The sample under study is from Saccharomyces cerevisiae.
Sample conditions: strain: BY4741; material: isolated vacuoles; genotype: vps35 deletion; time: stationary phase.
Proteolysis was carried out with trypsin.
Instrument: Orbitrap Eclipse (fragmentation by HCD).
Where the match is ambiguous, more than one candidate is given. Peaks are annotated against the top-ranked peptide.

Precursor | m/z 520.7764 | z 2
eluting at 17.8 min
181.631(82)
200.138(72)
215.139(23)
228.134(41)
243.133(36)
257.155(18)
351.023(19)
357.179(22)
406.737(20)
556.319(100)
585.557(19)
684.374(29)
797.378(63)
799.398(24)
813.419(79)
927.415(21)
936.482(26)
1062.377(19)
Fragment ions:
| m/z | ion |
|---|---|
| 556.319 | y5 |
| 684.374 | y6 +Q |
| 813.419 | y7 +E |
| 228.134 | b2 +NL |
| 357.179 | b3 +E |
| 200.138 | a2 |
| 215.139 | int(LE-CO) |
| 243.133 | int(LE) |
Candidate: NLEQPLNGR
Probability: 90%
Monoisotopic mass: 1039.5411 Da
Error: -2.7 ppm
Explained intensity: 56%
Bond coverage: 3 of 8
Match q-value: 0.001
Neutral mass: 1039.538 Da
Stretches of unproven order: N1-L2, P5-R9